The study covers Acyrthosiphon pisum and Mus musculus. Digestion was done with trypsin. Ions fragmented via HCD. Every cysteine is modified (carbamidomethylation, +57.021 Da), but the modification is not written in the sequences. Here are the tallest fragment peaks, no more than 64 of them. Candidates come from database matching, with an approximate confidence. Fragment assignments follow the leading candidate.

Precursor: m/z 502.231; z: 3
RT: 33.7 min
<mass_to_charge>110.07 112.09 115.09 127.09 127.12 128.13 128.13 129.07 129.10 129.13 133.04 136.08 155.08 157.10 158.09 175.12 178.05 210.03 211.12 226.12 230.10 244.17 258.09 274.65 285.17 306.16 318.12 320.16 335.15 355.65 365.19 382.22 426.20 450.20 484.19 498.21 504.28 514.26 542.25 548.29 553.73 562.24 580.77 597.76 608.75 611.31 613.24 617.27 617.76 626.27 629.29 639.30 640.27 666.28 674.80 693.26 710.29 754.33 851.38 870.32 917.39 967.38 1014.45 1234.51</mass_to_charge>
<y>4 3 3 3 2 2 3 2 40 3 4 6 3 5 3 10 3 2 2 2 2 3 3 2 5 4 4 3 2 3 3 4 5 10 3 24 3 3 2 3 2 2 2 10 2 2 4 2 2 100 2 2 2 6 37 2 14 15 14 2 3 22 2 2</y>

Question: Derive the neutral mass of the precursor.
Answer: Take the m/z, subtract 1.00728, multiply what remains by 3, and you get 1503.671 Da.

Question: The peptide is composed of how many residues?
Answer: Residue count: 13.

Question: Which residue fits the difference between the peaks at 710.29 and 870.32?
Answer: The distance between the peaks is 160.03, which fits the residue mass of cysteine (C) with carbamidomethylation, 160.03.

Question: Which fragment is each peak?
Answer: 175.12 = y1 +R; 335.15 = y2 +C; 498.21 = y3 +Y; 613.24 = y4 +D; 710.29 = y5 +P; 355.65 = y5++; 870.32 = y6 +C; 967.38 = y7 +P; 484.19 = y7++; 562.24 = y8++ +R; 597.76 = y9++ +A; 626.27 = y10++ +G; 674.80 = y11++ +P; 450.20 = y11+++; 157.10 = b2 +GV; 158.09 = y1-NH3; 318.12 = y2-NH3; 693.26 = y5-NH3; 553.73 = y8-NH3++; 1234.51 = y10-NH3; 617.27 = y10-H2O++; 617.76 = y10-NH3++; 666.28 = y11-NH3++; 129.10 = a2; 127.09 = int(PG-CO); 129.07 = int(GA); 155.08 = int(PG); 226.12 = int(PGA); 230.10 = int(PC-CO); 258.09 = int(PC); 285.17 = int(GAR); 382.22 = int(PGAR); 639.30 = int(PGARPC); 112.09 = immonium R-NH3; 133.04 = immonium C(cam); 136.08 = immonium Y

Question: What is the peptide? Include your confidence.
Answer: GVPGARPCPDYCR (firm, 99%)